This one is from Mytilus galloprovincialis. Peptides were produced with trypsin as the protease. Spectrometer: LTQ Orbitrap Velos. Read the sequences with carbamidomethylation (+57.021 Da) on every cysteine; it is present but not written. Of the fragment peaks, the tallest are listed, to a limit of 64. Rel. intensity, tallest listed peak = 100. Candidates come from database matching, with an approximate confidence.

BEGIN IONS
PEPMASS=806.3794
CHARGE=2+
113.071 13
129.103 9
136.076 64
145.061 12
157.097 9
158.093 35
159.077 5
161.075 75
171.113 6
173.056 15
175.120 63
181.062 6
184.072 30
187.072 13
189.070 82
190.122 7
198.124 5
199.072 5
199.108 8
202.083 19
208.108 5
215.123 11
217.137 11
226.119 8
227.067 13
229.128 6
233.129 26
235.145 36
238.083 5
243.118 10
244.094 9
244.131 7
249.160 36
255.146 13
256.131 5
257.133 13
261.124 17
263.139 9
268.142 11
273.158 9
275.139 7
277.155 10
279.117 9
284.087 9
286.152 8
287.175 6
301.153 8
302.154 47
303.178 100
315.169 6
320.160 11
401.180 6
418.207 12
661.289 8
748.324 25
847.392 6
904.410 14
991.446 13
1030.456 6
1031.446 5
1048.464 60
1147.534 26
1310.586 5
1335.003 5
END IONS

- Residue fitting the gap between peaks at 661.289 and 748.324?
  Measured gap 87.035 versus residue mass 87.032: a match to serine (S).

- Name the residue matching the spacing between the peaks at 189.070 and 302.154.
  Here the gap is 113.084, a match for leucine or isoleucine (L/I) with its residue mass of 113.084.

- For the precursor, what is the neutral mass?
  A neutral mass of 1610.744 Da follows from (m/z − 1.00728) × 2.

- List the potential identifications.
  #1 GMLYVGSGVSGGEDGAR: 99%

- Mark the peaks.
  y3 = 303.178, b2 = 189.070, a2 = 161.075, immonium Y = 136.076, y1 = 175.120, y12 = 1048.464, b3 = 302.154, internal LY-CO = 249.160, internal YV-CO = 235.145, y1-NH3 = 158.093, internal GSG-H2O = 184.072, y13 = 1147.534, y8 = 748.324, internal GSG = 202.083, internal DG = 173.056, y10 = 904.410, y11 = 991.446, internal GE = 187.072, internal GS = 145.061, y4 = 418.207, internal YVG = 320.160, internal LY = 277.155, internal YV = 263.139, internal VG = 157.097, internal GGE = 244.094, internal VG-CO = 129.103, y7 = 661.289, y3-NH3 = 286.152, internal VGS-H2O = 226.119, internal VGSG = 301.153, internal VGS = 244.131, y9 = 847.392, y2-NH3 = 229.128, y4-NH3 = 401.180, y12-H2O = 1030.456, y14 = 1310.586, y12-NH3 = 1031.446, internal GE-CO = 159.077

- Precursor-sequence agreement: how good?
  The theoretical value, m/z 806.3752, yields a relative error of +5.2 ppm.

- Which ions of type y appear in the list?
  y1, y3, y4, y7, y8, y9, y10, y11, y12, y13 and y14.

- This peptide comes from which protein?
  6-phosphogluconate dehydrogenase, decarboxylating (MGAL_10B021916, A0A8B6H4C2), residues 167 to 183.